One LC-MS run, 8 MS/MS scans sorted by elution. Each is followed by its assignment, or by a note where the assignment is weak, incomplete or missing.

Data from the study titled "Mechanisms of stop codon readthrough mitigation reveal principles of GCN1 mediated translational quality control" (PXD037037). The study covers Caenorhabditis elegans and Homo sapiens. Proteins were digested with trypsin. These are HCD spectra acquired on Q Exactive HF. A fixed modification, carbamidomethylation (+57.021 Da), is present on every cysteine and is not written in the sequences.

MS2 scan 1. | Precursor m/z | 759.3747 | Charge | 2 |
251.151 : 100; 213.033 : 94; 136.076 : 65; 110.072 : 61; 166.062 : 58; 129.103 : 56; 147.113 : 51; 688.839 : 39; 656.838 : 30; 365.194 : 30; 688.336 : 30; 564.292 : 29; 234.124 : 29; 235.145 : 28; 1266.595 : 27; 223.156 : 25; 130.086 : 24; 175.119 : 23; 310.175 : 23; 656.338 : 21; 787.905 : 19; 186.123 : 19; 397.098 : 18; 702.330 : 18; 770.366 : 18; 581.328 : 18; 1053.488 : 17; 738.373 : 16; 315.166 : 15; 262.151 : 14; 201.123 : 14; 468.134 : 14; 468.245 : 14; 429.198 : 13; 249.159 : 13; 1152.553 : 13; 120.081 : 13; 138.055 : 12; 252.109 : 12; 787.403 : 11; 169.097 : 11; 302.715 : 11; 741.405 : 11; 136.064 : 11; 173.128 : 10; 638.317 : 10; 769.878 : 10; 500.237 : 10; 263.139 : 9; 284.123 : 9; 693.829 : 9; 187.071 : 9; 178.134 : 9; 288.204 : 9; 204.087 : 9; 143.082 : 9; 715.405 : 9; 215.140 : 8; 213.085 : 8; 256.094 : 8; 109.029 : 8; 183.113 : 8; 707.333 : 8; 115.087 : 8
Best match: IHNVNENDLGTYK via the M+1 peak
Est. probability: 99%
Elemental formula: C65H101N19O23; Monoisotopic mass: 1515.7318 Da; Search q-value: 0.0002; Species: Caenorhabditis elegans; Residues the ladder does not order: N5-D8, G10-T11
Marked peaks: b2 at 251.151; immonium Y at 136.076; immonium H at 110.072; y1-H2O at 129.103; y1 at 147.113; b3 at 365.194; y11 at 1266.595; a2 at 223.156; y1-NH3 at 130.086; y2 at 310.175; y12 2+ at 702.330; y5 at 581.328; y9 at 1053.488; y4 at 468.245; y10 at 1152.553

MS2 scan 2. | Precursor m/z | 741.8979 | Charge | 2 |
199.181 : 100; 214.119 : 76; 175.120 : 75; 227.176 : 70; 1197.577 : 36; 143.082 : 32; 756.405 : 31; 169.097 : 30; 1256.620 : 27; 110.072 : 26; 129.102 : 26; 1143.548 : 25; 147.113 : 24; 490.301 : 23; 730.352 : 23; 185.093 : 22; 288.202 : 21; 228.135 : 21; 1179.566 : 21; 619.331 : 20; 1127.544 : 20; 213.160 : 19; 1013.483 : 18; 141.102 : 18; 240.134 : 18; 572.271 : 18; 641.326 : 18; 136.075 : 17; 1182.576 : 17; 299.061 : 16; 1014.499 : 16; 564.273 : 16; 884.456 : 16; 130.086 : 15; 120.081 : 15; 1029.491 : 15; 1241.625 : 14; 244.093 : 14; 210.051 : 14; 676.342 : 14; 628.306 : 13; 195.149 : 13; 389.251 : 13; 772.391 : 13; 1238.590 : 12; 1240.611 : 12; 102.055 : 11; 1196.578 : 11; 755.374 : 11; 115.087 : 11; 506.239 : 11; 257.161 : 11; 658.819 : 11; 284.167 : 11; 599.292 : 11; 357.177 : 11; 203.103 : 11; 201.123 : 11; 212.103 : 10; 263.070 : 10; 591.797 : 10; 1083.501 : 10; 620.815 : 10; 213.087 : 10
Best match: IILNEQH[Oxidation]ETTIR
Est. probability: 45%
Runners-up: none of these (confidence 55%)
Marked peaks: a2 at 199.181; y1 at 175.120; b2 at 227.176; y10 at 1256.620; immonium H at 110.072; y9 at 1143.548; y4 at 490.301; y2 at 288.202; y5 at 619.331; y9 2+ at 572.271; y8 at 1029.491; y11-H2O 2+ at 676.342; y3 at 389.251; y6 at 772.391; y10-H2O at 1238.590; immonium E at 102.055; y6-NH3 at 755.374; y8-H2O 2+ at 506.239; LNE internal at 357.177

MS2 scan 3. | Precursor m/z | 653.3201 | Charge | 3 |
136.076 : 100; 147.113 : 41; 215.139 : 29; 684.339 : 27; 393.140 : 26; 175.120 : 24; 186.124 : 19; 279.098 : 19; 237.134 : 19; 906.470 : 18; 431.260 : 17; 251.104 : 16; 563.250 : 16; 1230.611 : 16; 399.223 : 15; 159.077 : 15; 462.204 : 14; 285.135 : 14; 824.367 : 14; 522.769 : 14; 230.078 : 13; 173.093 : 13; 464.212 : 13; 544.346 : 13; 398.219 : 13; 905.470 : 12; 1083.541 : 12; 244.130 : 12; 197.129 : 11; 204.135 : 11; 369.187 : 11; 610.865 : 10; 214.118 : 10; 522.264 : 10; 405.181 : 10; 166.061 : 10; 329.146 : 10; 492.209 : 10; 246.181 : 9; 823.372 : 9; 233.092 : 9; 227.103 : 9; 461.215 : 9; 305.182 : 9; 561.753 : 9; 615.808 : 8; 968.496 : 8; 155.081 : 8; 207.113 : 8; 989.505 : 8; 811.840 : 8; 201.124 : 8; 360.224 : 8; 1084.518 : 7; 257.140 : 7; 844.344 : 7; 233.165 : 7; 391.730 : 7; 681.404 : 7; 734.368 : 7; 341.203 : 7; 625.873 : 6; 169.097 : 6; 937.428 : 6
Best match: YDNVVHFDGETHLANVK
Est. probability: 99%
Elemental formula: C87H128N24O28; Monoisotopic mass: 1956.9330 Da; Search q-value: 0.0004; Species: Caenorhabditis elegans; Residues the ladder does not order: Y1-D2, D8-E10
Marked peaks: immonium Y at 136.076; y1 at 147.113; y12 2+ at 684.339; b3 at 393.140; b2 at 279.098; y4 at 431.260; a2 at 251.104; y11 at 1230.611; a4 at 464.212; y5 at 544.346; y10 at 1083.541; DNV internal at 329.146; b4 at 492.209; y2 at 246.181; y11 2+ at 615.808; y3 at 360.224; y7 2+ at 391.730; y6 at 681.404; y6 2+ at 341.203

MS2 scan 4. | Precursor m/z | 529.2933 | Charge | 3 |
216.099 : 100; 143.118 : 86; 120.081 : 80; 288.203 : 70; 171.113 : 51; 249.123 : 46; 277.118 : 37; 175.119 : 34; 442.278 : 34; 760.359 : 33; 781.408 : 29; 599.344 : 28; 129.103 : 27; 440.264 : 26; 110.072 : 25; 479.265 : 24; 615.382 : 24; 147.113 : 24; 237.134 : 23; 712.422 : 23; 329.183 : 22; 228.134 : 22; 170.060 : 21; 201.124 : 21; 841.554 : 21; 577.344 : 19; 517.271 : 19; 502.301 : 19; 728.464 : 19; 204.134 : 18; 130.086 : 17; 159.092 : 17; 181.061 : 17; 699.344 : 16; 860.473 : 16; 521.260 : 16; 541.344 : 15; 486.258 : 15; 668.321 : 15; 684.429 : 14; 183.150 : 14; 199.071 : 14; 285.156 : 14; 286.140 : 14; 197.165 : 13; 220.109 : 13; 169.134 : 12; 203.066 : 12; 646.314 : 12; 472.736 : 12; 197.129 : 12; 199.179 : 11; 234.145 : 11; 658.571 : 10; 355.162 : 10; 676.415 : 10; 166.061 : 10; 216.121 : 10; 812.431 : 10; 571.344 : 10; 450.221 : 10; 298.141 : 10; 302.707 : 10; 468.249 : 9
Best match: KVEELLLNENDIR via the M+1 peak
Est. probability: 99%
Elemental formula: C68H117N19O24; Monoisotopic mass: 1583.8519 Da; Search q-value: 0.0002; Species: Caenorhabditis elegans; Residues the ladder does not order: K1-E4, N10-D11
Marked peaks: y2 at 288.203; y1 at 175.119; y6 at 760.359; b5 at 599.344; b6 at 712.422; y4 at 517.271; b4 at 486.258; a6 at 684.429; y5 at 646.314; a5 at 571.344; b4-H2O at 468.249

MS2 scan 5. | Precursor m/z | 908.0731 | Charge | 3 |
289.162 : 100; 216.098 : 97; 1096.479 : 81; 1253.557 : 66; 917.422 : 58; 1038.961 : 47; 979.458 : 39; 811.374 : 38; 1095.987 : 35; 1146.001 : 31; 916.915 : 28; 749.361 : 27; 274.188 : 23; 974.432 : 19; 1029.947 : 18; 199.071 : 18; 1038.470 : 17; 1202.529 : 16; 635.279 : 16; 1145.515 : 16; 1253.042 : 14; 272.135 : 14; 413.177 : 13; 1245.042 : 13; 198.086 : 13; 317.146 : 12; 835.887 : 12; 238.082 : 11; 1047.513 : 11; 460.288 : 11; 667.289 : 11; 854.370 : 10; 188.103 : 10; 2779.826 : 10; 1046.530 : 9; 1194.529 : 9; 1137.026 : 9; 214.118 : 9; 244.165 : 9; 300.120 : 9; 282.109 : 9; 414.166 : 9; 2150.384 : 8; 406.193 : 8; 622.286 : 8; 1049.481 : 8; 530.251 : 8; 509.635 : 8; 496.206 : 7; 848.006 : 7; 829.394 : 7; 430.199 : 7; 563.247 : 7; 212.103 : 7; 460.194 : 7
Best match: SQTNVDQDYGDRFSQPAPYFDNR via the M+2 peak
Est. probability: 98%
Elemental formula: C117H166N34O42; Monoisotopic mass: 2719.1899 Da; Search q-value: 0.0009; Species: Caenorhabditis elegans; Residues the ladder does not order: S1-Q2, Y9-D11, R12-Q15, P16-A17, P18-D21, N22-R23
Marked peaks: y2 at 289.162; b2 at 216.098; y18 2+ 13C at 1096.479; y15 2+ 13C at 917.422; y8 at 979.458; y6 at 811.374; y18 2+ at 1095.987; y15 2+ at 916.915; y12 2+ at 749.361; y16 2+ at 974.432; y17-NH3 2+ at 1029.947; b2-NH3 at 199.071; y17 2+ at 1038.470; y20 2+ at 1202.529; y19 2+ at 1145.515; y21 2+ at 1253.042; y2-NH3 at 272.135; b4-H2O at 413.177; b2-H2O at 198.086; b3 at 317.146; a2 at 188.103; NV internal at 214.118; b3-NH3 at 300.120; b4-NH3 at 414.166; y6 2+ at 406.193; b5 at 530.251

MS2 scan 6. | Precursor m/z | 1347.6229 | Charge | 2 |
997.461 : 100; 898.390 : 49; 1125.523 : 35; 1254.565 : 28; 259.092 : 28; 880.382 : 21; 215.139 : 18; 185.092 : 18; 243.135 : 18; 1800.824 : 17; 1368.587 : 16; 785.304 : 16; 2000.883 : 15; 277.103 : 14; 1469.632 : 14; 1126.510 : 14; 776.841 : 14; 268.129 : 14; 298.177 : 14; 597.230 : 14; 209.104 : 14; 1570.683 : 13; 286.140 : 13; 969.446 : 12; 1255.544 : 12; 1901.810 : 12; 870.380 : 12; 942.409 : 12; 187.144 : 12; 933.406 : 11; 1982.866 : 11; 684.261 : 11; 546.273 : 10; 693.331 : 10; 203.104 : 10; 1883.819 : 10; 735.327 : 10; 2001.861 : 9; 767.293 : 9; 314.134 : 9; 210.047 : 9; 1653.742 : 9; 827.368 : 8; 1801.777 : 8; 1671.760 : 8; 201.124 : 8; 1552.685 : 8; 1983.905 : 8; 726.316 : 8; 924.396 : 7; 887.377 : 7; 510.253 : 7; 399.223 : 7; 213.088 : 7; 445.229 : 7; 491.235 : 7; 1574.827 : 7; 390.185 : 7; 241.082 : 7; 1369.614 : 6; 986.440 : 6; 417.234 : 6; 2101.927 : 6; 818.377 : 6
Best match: HADGSESTLVQENTTTETVTTTLEE via the M+1 peak
Est. probability: 99%
Elemental formula: C109H177N29O50; Monoisotopic mass: 2692.2199 Da; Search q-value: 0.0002; Species: Caenorhabditis elegans; Residues the ladder does not order: H1-A2, D3-E6
Marked peaks: b10 at 997.461; b9 at 898.390; b11 at 1125.523; b12 at 1254.565; y2-H2O at 259.092; b9-H2O at 880.382; TL internal at 215.139; TT-H2O internal at 185.092; LE internal at 243.135; b17 at 1800.824; b13 at 1368.587; b8 at 785.304; b19 at 2000.883; y2 at 277.103; b14 at 1469.632; b15-H2O 2+ at 776.841; b6 at 597.230; b2 at 209.104; b15 at 1570.683; b18 at 1901.810; b18-H2O 2+ at 942.409; TL-CO internal at 187.144; b19-H2O at 1982.866; b7 at 684.261; y6 at 693.331; TT internal at 203.104; b18-H2O at 1883.819; b14 2+ at 735.327; b8-H2O at 767.293; b16-H2O at 1653.742; b16-H2O 2+ at 827.368; b16 at 1671.760; TV internal at 201.124; b15-H2O at 1552.685; b19-NH3 at 1983.905; b14-H2O 2+ at 726.316; TTLE internal at 445.229; y4 at 491.235; y3 at 390.185; TTTL internal at 417.234; b20 at 2101.927

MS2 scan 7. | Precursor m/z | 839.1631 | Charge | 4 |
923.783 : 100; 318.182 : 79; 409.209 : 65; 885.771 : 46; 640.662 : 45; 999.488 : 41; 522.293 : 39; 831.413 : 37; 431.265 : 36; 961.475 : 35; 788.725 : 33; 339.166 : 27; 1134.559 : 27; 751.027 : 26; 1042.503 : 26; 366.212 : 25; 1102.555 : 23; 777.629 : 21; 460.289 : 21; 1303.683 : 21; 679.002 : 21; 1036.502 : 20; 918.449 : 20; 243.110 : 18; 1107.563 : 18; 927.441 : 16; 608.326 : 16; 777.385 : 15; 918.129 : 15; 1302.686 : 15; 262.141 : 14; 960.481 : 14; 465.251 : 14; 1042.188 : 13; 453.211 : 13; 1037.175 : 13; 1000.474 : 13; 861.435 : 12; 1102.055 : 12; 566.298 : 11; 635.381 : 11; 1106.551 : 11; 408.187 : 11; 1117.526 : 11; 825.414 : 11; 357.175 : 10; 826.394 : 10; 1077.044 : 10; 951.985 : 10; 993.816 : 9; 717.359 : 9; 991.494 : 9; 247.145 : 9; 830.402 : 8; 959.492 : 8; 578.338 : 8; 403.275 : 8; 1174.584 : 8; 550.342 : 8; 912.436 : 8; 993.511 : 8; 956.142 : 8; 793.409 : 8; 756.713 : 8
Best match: EVQNLNYQLTDDQRQYEAALNDRDATLR via the M+1 peak
Est. probability: 98%
Elemental formula: C140H222N44O52; Monoisotopic mass: 3351.6080 Da; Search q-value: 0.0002; Species: Caenorhabditis elegans; Residues the ladder does not order: E1-V2, Q13-E17, A18-L20, N21-D22, R23-D24, A25-R28
Marked peaks: y23 3+ at 923.783; y22 3+ at 885.771; y16 3+ at 640.662; y25 3+ at 999.488; y21 3+ at 831.413; y24 3+ at 961.475; y20 3+ at 788.725; b3-H2O at 339.166; y19 3+ at 751.027; y6 2+ at 366.212; b9 at 1102.555; y4 at 460.289; y17 3+ at 679.002; QN internal at 243.110; y11 2+ at 608.326; y8 at 960.481; y26 3+ at 1042.188; b4-H2O at 453.211; b5-H2O at 566.298; y19-NH3 2+ at 1117.526; b3 at 357.175; y16-NH3 2+ at 951.985; y18 3+ at 717.359

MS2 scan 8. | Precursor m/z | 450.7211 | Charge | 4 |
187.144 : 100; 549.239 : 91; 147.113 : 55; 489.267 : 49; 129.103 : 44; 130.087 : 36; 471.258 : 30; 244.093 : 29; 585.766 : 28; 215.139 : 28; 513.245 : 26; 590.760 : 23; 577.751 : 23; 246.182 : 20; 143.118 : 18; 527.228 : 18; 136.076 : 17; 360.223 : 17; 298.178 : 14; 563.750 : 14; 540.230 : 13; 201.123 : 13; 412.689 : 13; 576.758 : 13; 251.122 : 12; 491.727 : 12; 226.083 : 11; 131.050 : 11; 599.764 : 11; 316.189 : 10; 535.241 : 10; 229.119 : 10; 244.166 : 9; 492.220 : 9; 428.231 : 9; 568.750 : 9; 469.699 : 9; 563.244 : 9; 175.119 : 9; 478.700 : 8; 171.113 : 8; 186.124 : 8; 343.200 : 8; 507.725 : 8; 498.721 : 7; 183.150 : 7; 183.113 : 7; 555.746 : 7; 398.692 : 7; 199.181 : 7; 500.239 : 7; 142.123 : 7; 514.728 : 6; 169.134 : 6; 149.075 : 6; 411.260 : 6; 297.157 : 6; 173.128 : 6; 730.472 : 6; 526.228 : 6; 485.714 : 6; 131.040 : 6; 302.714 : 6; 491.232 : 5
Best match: TITLEVEASDTIENVK and a calcium ion in place of two protons (+37.947 Da), position not fixed by the fragments
Est. probability: 40%
Runners-up: none of these (confidence 60%)
Marked peaks: a2 at 187.144; y1 at 147.113; y4 at 489.267; y1-H2O at 129.103; y1-NH3 at 130.087; y4-H2O at 471.258; b2 at 215.139; y2 at 246.182; y3 at 360.223; b3-H2O at 298.178; b3 at 316.189; y10-H2O 2+ at 563.244; y3-NH3 at 343.200; b4-H2O at 411.260